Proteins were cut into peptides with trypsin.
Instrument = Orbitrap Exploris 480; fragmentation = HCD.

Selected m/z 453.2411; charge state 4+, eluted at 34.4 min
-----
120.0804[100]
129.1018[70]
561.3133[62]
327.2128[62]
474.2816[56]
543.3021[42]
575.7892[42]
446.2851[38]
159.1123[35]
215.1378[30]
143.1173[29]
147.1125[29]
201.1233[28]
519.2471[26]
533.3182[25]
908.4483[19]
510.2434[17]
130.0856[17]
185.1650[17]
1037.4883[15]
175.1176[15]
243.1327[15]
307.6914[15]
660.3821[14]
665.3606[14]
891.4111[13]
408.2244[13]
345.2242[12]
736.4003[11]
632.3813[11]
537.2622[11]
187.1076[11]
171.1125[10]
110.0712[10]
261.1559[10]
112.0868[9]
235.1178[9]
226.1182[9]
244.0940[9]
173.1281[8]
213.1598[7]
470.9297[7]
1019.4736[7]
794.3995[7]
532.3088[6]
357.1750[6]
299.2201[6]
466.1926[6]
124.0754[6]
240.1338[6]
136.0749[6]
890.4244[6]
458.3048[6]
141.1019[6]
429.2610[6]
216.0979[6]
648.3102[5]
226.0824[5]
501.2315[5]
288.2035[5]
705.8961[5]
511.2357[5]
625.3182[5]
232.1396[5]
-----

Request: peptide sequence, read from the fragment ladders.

Charge 4+ and m/z 453.2411 put the neutral mass of the precursor at 1808.935 Da.

y series | from C-terminus | start H2O + H+ (19.018):
y1 147.1125: +128.0947 = K
y2 261.1559: +114.0434 = N
y3 408.2244: +147.0685 = F
y4 537.2622: +129.0378 = E
y5 665.3606: +128.0984 = K
y6 794.3995: +129.0389 = E
y7 908.4483: +114.0488 = N
y8 1037.4883: +129.0400 = E
Going from the last y ion to the whole peptide (MH+): 772.45 = a gap, not read here

We read the b series from the N-terminus, starting from a proton (1.007):
b(n) 327.2128: +326.2055 = a gap, not read here
b(n) 474.2816: +147.0688 = F
b(n) 561.3133: +87.0317 = S
b(n) 660.3821: +99.0688 = V

The complement of y 1037.4883 lies 113.08 from b 660.3821: L/I

What the steps support is [gap 326.2055]FSVLENEKEFNK; they leave the rest open. Mass does not tell L from I, so L stands for either.

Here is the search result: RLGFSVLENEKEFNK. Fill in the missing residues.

- RLG: calculated 326.207, observed 326.2055
Whole peptide: calculated 1808.942 Da, measured 1808.935.

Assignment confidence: 0.99
Annotation:
  147.11 y1
  261.16 y2
  408.22 y3
  537.26 y4
  665.36 y5
  794.40 y6
  908.45 y7
  1037.49 y8
  519.25 y8^2+
  575.79 y9^2+
  625.32 y10^2+
  327.21 b3
  474.28 b4
  561.31 b5
  660.38 b6
  129.10 y1-H2O
  130.09 y1-NH3
  891.41 y7-NH3
  1019.47 y8-H2O
  510.24 y8-H2O^2+
  543.30 b5-H2O
  299.22 a3
  446.29 a4
  533.32 a5
  143.12 internal-LG-CO
  159.11 internal-SV-CO
  171.11 internal-LG
  185.17 internal-VL-CO
  187.11 internal-SV
  213.16 internal-VL
  215.14 internal-LE-CO
  216.10 internal-EN-CO
  226.08 internal-EN-H2O
  243.13 internal-LE
  244.09 internal-EN
  357.18 internal-LEN
  501.23 internal-ENEK
  112.09 imm R-NH3
  120.08 imm F